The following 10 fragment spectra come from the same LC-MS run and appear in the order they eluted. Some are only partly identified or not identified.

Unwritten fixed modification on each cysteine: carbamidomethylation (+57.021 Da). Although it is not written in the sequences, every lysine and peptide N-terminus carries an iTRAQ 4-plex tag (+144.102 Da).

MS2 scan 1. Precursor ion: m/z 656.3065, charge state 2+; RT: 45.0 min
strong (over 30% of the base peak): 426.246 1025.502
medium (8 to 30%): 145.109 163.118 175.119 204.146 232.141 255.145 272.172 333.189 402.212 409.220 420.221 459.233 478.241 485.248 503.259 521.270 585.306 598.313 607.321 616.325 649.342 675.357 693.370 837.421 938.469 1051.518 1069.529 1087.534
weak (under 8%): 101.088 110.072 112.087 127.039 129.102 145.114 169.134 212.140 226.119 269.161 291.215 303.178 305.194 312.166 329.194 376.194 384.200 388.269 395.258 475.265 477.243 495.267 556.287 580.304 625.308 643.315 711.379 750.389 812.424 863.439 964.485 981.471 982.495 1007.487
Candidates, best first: {"STSTPTS[Phospho]PGPR": "probable, 90%"}
Monoisotopic mass: 1310.5989 Da | Cleavages seen: 8 of 10 | Organism: Mus musculus | Residues whose order the peaks leave open: P5-S7
Interpreted peaks: y1 at 175.119, y2 at 272.172, y3 at 329.194, y4 at 426.246, b1 at 232.141, b2 at 333.189, b3 at 420.221, b4 at 521.270, y2-NH3 at 255.145, y3-NH3 at 312.166, y4-NH3 at 409.220, y5-H3PO4 at 495.267, y7-H3PO4 at 693.370, y10-H3PO4 at 982.495, b3-H2O at 402.212, b4-H2O at 503.259, a1 at 204.146, a2 at 305.194, p-H3PO4++ at 607.321, imm(R-NH3) at 112.087, whole tag at 145.109

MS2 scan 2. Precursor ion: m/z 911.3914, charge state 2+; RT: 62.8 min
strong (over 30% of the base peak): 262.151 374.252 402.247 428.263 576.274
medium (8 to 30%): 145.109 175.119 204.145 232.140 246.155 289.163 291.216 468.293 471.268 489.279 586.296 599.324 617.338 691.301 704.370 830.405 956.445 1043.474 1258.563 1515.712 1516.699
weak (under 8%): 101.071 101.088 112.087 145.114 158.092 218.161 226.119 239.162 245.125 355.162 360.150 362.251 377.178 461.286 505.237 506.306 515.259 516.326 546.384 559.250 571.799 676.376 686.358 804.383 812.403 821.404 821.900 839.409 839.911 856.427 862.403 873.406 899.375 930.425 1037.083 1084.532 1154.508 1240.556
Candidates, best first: {"SGLSQSM[Oxidation]S[Phospho]IDAQDSR": "secure, 98%"}
Monoisotopic mass: 1820.7734 Da | Cleavages seen: 13 of 14 | Organism: Mus musculus | Residues whose order the peaks leave open: M7-S8
Interpreted peaks: y1 at 175.119, y2 at 262.151, y3 at 377.178, y4 at 505.237, y5 at 576.274, y6 at 691.301, y7 at 804.383, b1 at 232.140, b2 at 289.163, b3 at 402.247, b4 at 489.279, b5 at 617.338, b6 at 704.370, y1-NH3 at 158.092, y2-NH3 at 245.125, y3-NH3 at 360.150, y5-NH3 at 559.250, y8-H3PO4 at 873.406, b4-H2O at 471.268, b5-H2O at 599.324, b6-H2O at 686.358, a1 at 204.145, a3 at 374.252, a4 at 461.286, a6 at 676.376, p-H3PO4++ at 862.403, imm(Q) at 101.071, imm(R-NH3) at 112.087, whole tag at 145.109

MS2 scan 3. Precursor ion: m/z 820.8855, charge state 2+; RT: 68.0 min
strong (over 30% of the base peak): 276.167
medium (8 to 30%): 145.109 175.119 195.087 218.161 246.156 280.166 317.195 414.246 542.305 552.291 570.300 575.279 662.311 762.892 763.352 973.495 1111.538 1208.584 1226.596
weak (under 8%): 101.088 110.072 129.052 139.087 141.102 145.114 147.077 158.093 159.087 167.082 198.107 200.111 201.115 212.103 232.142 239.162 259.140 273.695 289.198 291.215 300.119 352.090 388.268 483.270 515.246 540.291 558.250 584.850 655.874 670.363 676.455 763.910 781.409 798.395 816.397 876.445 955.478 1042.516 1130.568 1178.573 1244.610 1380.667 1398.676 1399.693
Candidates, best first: {"TAPSS[Phospho]PLTSPSDTR": "probable, 90%", "TAPS[Phospho]SPLTSPSDTR": "outside chance, 5%"}
Localization is not certain.
Monoisotopic mass: 1639.7576 Da | Cleavages seen: 10 of 13 | Organism: Mus musculus | Residues whose order the peaks leave open: S4-S5, P10-D12
Interpreted peaks (first sequence): y1 at 175.119, y2 at 276.167, y5 at 575.279, y6 at 662.311, y7 at 763.352, y8 at 876.445, y9 at 973.495, b1 at 246.156, b2 at 317.195, b3 at 414.246, y1-NH3 at 158.093, y2-NH3 at 259.140, y5-NH3 at 558.250, y9-H2O at 955.478, y10-H3PO4 at 1042.516, y12-H3PO4 at 1226.596, b4-H2O at 483.270, b5-H3PO4 at 570.300, a1 at 218.161, a2 at 289.198, int PSD at 300.119, int PSS[Phospho] at 352.090, whole tag at 145.109

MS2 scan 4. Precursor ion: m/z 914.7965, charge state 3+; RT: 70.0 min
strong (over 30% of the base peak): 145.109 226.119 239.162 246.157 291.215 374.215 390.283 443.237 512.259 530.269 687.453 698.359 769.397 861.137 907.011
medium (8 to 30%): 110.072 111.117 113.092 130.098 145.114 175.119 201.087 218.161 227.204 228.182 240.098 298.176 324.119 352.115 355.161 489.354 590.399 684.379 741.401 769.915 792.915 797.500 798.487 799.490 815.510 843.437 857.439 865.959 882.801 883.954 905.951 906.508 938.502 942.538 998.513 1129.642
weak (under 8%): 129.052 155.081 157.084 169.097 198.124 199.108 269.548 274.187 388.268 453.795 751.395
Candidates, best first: {"TQSS[Phospho]PAAPGSM[Oxidation]KSPTDQPTVVK": "favoured, 65%", "TQS[Phospho]SPAAPGSM[Oxidation]KSPTDQPTVVK": "outside chance, 35%"}
Localization is not certain.
Organism: Mus musculus
Interpreted peaks (first sequence): y1 at 291.215, y2 at 390.283, y3 at 489.354, y4 at 590.399, y5 at 687.453, y6 at 815.510, y15++ at 938.502, b1 at 246.157, b2 at 374.215, y1-NH3 at 274.187, y6-H2O at 797.500, y6-NH3 at 798.487, y15-CH4SO++ at 906.508, b3-H2O at 443.237, b4-H3PO4 at 530.269, b6-H3PO4 at 698.359, b7-H3PO4 at 769.397, a1 at 218.161, int PG at 155.081, int PA at 169.097, int QP-CO at 198.124, int PT at 199.108, int QP at 226.119, int PTV at 298.176, whole tag at 145.109, y15-CH4SO++ iso1 at 907.011

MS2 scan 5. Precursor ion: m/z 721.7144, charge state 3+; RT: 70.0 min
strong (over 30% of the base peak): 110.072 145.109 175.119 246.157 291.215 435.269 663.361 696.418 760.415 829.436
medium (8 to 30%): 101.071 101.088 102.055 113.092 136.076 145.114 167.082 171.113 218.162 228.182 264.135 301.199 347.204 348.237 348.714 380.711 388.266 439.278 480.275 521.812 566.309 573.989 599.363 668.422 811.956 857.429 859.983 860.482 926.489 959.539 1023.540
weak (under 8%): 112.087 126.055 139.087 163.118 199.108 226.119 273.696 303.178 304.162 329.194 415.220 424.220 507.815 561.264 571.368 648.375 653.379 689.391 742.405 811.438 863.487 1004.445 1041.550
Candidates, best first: {"TTPPTQKPPS[Phospho]PPMSGK": "secure, 99%"}
Monoisotopic mass: 2162.1172 Da | Cleavages seen: 9 of 15 | Organism: Mus musculus | Residues whose order the peaks leave open: P3-K7, P8-S10
Interpreted peaks: y1 at 291.215, y2 at 348.237, y3 at 435.269, y4 at 566.309, y5 at 663.361, y6 at 760.415, y6++ at 380.711, y9++ at 561.264, b1 at 246.157, b2 at 347.204, b7++ at 521.812, y6-H2O at 742.405, y7-H3PO4 at 829.436, y7-H3PO4++ at 415.220, y8-H3PO4 at 926.489, y9-H3PO4 at 1023.540, y10-H3PO4++ at 648.375, y14-H3PO4++ at 859.983, b2-H2O at 329.194, b10-H3PO4++ at 653.379, a1 at 218.162, int TP-CO at 171.113, int TP at 199.108, int PPTQ at 424.220, int PTQK at 599.363, int PPTQK at 696.418, imm(Q) at 101.071, whole tag at 145.109, y14-H3PO4++ iso1 at 860.482

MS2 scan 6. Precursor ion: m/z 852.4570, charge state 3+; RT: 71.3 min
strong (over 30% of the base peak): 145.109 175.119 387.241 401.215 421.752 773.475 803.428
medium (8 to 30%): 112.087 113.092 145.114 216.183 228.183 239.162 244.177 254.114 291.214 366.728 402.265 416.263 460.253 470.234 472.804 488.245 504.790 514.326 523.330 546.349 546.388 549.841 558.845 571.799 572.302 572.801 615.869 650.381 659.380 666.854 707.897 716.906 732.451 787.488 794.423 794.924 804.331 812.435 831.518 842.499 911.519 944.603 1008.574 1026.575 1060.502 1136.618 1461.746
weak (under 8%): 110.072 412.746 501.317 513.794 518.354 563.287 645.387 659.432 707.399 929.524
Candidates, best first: {"VTDKVLTANSNPSS[Phospho]PSAAKR": "secure, 98%"}
Monoisotopic mass: 2554.3482 Da | Cleavages seen: 12 of 19 | Organism: Mus musculus | Residues whose order the peaks leave open: T2-D3, N11-S14, P15-A17, A18-K19
Interpreted peaks: y1 at 175.119, y3 at 518.354, y6 at 773.475, y6++ at 387.241, b1 at 244.177, b3 at 460.253, b4 at 732.451, b4++ at 366.728, b5 at 831.518, b5++ at 416.263, b6 at 944.603, b6++ at 472.804, b7++ at 523.330, b8++ at 558.845, b9++ at 615.869, b10++ at 659.380, y7-H3PO4 at 842.499, y7-H3PO4++ at 421.752, y8-H3PO4 at 929.524, y9-H3PO4 at 1026.575, y9-H3PO4++ at 513.794, b7-H2O++ at 514.326, b8-H2O++ at 549.841, b10-H2O++ at 650.381, b11-H2O++ at 707.399, b11-NH3++ at 707.897, a1 at 216.183, imm(R-NH3) at 112.087, whole tag at 145.109

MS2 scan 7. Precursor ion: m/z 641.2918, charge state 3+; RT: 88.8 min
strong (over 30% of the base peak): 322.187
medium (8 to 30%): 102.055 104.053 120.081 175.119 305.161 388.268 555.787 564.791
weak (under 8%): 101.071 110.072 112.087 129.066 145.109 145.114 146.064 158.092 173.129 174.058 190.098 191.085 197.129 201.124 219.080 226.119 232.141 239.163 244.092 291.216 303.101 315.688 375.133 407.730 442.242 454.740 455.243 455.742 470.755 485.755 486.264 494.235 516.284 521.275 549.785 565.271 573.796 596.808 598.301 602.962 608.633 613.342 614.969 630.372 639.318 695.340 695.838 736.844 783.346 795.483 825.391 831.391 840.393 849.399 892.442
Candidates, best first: {"SLERPSS[Phospho]SASMAGDFR": "favoured, 80%", "SLERPSSS[Phospho]ASMAGDFR": "outside chance, 10%", "SLERPS[Phospho]SSASMAGDFR": "outside chance, 5%"}
Localization is not certain.
Organism: Mus musculus
Interpreted peaks (first sequence): y1 at 175.119, y2 at 322.187, y4 at 494.235, y5 at 565.271, y7 at 783.346, b1 at 232.141, b4 at 630.372, b4++ at 315.688, b6++ at 407.730, y1-NH3 at 158.092, y2-NH3 at 305.161, b4-NH3 at 613.342, b7-H3PO4++ at 442.242, b8-H3PO4++ at 485.755, b9-H3PO4++ at 521.275, b10-H3PO4++ at 564.791, b15-H3PO4++ at 825.391, p-H3PO4+++ at 608.633, int AG-CO at 101.071, int AG at 129.066, int SM-CO at 191.085, int SM at 219.080, int AGD at 244.092, int MAGD at 375.133, imm(E) at 102.055, imm(M) at 104.053, imm(R-NH3) at 112.087, imm(F) at 120.081, whole tag at 145.109

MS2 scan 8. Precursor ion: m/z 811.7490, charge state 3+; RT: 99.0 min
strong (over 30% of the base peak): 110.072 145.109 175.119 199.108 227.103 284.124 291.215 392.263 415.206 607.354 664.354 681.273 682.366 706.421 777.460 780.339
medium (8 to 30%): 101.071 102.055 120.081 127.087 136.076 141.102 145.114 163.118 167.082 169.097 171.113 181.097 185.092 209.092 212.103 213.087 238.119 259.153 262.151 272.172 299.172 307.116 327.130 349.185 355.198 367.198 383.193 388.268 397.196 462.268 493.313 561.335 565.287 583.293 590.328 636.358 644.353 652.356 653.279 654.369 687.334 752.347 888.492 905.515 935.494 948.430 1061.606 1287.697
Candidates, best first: {"NSS[Phospho]PAVPAPTPEGVQAVNTTK": "favoured, 80%", "NS[Phospho]SPAVPAPTPEGVQAVNTTK": "outside chance, 15%"}
Localization is not certain.
Organism: Mus musculus
Interpreted peaks (first sequence): y1 at 291.215, y2 at 392.263, y3 at 493.313, y4 at 607.354, y5 at 706.421, y6 at 777.460, y7 at 905.515, y9 at 1061.606, y11 at 1287.697, y11++ at 644.353, b1 at 259.153, b5 at 681.273, b6 at 780.339, b8 at 948.430, y4-NH3 at 590.328, y7-NH3 at 888.492, b3-H3PO4 at 415.206, b5-H3PO4 at 583.293, b6-H3PO4 at 682.366, a5 at 653.279, a6 at 752.347, int PA-CO at 141.102, int PA at 169.097, int AV at 171.113, int PT-H2O at 181.097, int PT at 199.108, int PE-H2O at 209.092, int PE at 227.103, int PEG at 284.124, int VQA at 299.172, int PAPT at 367.198, int PEGV at 383.193, imm(Q) at 101.071, imm(E) at 102.055, whole tag at 145.109

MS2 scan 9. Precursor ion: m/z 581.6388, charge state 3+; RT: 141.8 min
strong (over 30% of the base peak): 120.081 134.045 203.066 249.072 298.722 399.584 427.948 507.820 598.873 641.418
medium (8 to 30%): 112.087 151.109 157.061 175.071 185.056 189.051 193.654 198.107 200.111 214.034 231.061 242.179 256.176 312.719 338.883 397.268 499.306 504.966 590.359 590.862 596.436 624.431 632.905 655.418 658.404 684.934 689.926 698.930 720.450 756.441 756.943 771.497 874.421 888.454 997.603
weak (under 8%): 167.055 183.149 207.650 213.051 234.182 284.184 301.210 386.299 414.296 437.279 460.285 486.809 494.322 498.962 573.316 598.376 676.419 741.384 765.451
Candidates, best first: {"RLPIFSRLS[Phospho]ISDD": "secure, 99%"}
Monoisotopic mass: 1741.8886 Da | Cleavages seen: 8 of 12 | Residues whose order the peaks leave open: S6-R7, L8-S11
Interpreted peaks: y1 at 134.045, y2 at 249.072, b1 at 301.210, b1++ at 151.109, b2 at 414.296, b2++ at 207.650, b3++ at 256.176, b4 at 624.431, b4++ at 312.719, b5 at 771.497, b7++ at 507.820, y2-H2O at 231.061, y8-H3PO4 at 874.421, b2-NH3 at 397.268, b3-NH3 at 494.322, b7-NH3 at 997.603, b7-NH3++ at 499.306, b9-H3PO4++ at 598.873, b10-H3PO4++ at 655.418, b11-H3PO4++ at 698.930, b12-H3PO4++ at 756.441, a2 at 386.299, a4 at 596.436, int SD-CO at 175.071, int SD-H2O at 185.056, int SD at 203.066, imm(R-NH3) at 112.087, imm(F) at 120.081, b12-H3PO4++ iso1 at 756.943

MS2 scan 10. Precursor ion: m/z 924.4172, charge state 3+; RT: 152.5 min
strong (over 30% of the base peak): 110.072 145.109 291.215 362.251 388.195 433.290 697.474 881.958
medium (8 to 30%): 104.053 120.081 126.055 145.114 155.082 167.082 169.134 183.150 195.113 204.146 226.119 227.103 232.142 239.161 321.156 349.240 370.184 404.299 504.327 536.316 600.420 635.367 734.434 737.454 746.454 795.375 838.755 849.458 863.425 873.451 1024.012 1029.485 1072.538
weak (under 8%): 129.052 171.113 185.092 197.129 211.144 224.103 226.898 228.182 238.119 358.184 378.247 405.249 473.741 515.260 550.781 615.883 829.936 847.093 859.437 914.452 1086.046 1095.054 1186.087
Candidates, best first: {"SSS[Phospho]PASTS[Phospho]PPRGLMFDDVMAAAK": "uncertain, 50%", "SSS[Phospho]PAS[Phospho]TSPPRGLMFDDVMAAAK": "outside chance, 15%", "SS[Phospho]SPASTS[Phospho]PPRGLMFDDVMAAAK": "outside chance, 5%", "SSS[Phospho]PAST[Phospho]SPPRGLMFDDVMAAAK": "outside chance, 5%"}
Localization is not certain.
Interpreted peaks (first sequence): y1 at 291.215, y2 at 362.251, y3 at 433.290, y4 at 504.327, y5 at 635.367, y6 at 734.434, y7 at 849.458, y15++ at 881.958, b1 at 232.142, y8-H2O++ at 473.741, y15-NH3++ at 873.451, b3-H3PO4 at 388.195, a1 at 204.146, int GL at 171.113, int PP at 195.113, imm(M) at 104.053, imm(F) at 120.081, whole tag at 145.109

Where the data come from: This sample is of Mus musculus origin. Urea/thiourea lysis, reduction/alkylation, trypsin digestion, 4-plex iTRAQ labelling, phosphopeptide enrichment into single, multi and non-phosphorylated pools, offline HILIC fractionation (10 fractions), DDA on Q Exactive Plus. Sample conditions: material: primary astrocytes; extract: singly phosphorylated peptides; fraction: 2. Protease: trypsin.